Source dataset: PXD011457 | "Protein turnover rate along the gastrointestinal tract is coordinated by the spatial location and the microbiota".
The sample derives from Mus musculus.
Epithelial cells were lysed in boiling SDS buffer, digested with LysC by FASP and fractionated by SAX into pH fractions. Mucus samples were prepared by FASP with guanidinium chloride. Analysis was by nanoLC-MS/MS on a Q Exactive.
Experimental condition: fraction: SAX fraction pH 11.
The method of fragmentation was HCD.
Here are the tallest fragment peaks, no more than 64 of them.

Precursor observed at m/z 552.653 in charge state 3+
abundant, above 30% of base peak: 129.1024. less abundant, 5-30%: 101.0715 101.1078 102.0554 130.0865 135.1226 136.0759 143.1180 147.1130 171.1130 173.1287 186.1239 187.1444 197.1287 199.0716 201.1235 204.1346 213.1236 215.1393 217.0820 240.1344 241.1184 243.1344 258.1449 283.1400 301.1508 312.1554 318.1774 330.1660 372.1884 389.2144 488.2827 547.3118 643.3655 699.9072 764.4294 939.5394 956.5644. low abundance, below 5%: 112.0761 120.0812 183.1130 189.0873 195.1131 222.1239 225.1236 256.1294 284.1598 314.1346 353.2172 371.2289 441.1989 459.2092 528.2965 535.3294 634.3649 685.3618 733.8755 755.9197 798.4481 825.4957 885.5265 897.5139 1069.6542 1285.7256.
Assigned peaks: 101.0715 (Q immonium), 101.1078 (a1), 102.0554 (E immonium), 129.1024 (y1-H2O), 130.0865 (y1-NH3), 143.1180 (internal VA-CO), 147.1130 (y1), 171.1130 (internal VA), 173.1287 (internal LS-CO), 183.1130 (internal LS-H2O), 186.1239 (y2-H2O), 189.0873 (internal SE-CO), 195.1131 (y4++), 199.0716 (internal SE-H2O), 201.1235 (internal LS), 204.1346 (y2), 215.1393 (internal EL-CO), 217.0820 (internal SE), 225.1236 (internal EL-H2O), 240.1344 (b2-H2O), 241.1184 (b2-NH3), 243.1344 (internal EL), 258.1449 (b2), 301.1508 (y3-NH3), 312.1554 (internal ELS-H2O), 318.1774 (y3), 330.1660 (internal ELS), 353.2172 (b3-H2O), 371.2289 (b3), 372.1884 (y4-NH3), 389.2144 (y4), 459.2092 (internal ELSE), 488.2827 (y5), 528.2965 (b9++), 535.3294 (y10++), 643.3655 (y12++), 699.9072 (y13++), 755.9197 (y14-NH3++), 764.4294 (y14++), 885.5265 (y8), 939.5394 (y9-NH3), 956.5644 (y9), 1069.6542 (y10), 1285.7256 (y12)
Proposed peptide: KELSEIAQRIVANGK 99%
Elemental formula: C71H126N22O23; Bond coverage: 12 of 14; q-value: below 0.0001; Protein's organism: Mus musculus; Residues the ladder does not order: S4-E5, Q8-R9